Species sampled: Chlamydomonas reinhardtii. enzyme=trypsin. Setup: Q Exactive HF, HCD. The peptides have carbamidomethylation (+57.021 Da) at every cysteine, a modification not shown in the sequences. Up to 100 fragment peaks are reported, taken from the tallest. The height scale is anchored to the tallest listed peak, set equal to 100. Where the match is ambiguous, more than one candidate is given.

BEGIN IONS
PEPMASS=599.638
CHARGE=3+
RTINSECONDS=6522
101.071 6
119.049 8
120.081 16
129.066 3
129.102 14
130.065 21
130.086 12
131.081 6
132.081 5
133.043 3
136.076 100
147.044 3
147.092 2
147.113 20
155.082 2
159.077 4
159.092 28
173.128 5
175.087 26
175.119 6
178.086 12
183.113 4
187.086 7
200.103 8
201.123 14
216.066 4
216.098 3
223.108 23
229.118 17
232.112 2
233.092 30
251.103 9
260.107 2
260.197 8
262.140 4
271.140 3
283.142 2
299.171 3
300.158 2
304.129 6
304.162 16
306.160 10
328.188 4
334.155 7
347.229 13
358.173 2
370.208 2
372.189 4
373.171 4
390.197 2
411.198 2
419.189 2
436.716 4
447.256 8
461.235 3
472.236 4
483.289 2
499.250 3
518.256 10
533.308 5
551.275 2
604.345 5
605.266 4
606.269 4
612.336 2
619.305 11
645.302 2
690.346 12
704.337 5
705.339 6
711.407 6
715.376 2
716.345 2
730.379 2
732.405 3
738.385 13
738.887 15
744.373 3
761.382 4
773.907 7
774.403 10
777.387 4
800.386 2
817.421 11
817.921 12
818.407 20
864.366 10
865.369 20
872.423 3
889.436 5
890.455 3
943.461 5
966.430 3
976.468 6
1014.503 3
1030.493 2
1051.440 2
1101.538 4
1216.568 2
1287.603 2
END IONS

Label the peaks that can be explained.
147.113 is y(1) +K, 260.197 is y(2) +I, 347.229 is y(3) +S, 533.308 is y(4) +W, 604.345 is y(5) +A, 732.405 is y(6) +Q, 738.385 is y(12)^2, 773.907 is y(13)^2 +A, 817.421 is y(14)^2 +S, 251.103 is b(2) +YS, 419.189 is b(4) +AP, 966.430 is b(8), 129.102 is y(1)-H2O, 130.086 is y(1)-NH3, 715.376 is y(6)-NH3, 233.092 is b(2)-H2O, 304.129 is b(3)-H2O, 705.339 is b(6)-NH3, 223.108 is a(2), 131.081 is int. SA-CO, 159.077 is int. SA, 173.128 is int. SI-CO, 183.113 is int. SI-H2O, 200.103 is int. QA, 201.123 is int. SI, 229.118 is int. EV, 299.171 is int. VQA, 645.302 is int. PFRDE, 101.071 is imm Q, 120.081 is imm F, 136.076 is imm Y, 159.092 is imm W, 738.887 is y(12)^2 M+1, 774.403 is y(13)^2 M+1, 817.921 is y(14)^2 M+1

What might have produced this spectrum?
YSAPFRDEVQAWSIK (99%)

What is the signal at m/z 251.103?
The ion b(2) accounts for m/z 251.103: the first 2 residues (YS), charge 1+.

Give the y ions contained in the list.
y1, y2, y3, y4, y5, y6, y12, y13 and y14.

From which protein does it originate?
Dynein gamma chain, flagellar outer arm (ODA2, Q39575), residues 1440 to 1454.